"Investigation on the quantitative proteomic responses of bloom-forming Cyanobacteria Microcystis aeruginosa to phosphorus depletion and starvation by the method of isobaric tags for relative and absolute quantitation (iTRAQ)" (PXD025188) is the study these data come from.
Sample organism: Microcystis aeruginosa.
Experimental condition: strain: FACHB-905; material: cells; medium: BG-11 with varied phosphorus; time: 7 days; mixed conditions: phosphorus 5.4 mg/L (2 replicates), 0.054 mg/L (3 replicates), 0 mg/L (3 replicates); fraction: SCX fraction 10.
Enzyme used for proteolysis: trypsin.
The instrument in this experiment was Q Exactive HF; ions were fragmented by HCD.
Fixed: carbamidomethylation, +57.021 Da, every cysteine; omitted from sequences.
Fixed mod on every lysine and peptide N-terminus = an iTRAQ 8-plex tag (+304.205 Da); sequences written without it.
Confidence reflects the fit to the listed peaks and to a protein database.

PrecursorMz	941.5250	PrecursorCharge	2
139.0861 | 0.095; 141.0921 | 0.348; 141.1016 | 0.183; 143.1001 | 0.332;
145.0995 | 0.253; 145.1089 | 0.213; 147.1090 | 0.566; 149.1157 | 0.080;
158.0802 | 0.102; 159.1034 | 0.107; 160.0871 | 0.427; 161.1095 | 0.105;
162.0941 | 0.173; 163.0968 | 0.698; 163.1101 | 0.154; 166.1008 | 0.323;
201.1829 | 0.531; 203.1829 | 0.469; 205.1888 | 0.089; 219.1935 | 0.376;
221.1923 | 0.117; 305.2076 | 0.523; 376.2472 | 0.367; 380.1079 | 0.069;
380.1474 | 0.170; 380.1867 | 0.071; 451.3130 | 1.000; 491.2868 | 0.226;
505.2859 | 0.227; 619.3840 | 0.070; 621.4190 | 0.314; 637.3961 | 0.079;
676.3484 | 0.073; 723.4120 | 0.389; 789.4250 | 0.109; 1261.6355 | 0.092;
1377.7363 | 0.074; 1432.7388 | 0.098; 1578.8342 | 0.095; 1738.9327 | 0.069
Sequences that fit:
  AEGGGLTGQADAVK: 90%
Chemical formula: C66[13C]14H136N22[15N]2O27
Calculated mass: 1881.0417 Da
Precursor error: -3.3 ppm
Explained intensity: 28%
Bond coverage: 6 of 13
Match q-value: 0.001
Protein match: Small ribosomal subunit protein uS9 (rpsI, B0JY34)
Location: 74-87
Fragment annotation:
  305.21 cleaved tag
  376.25 b1
  451.31 y1
  505.29 b2
  621.42 y3
  676.35 b5
  789.43 b6
  1261.64 b11
  1377.74 y12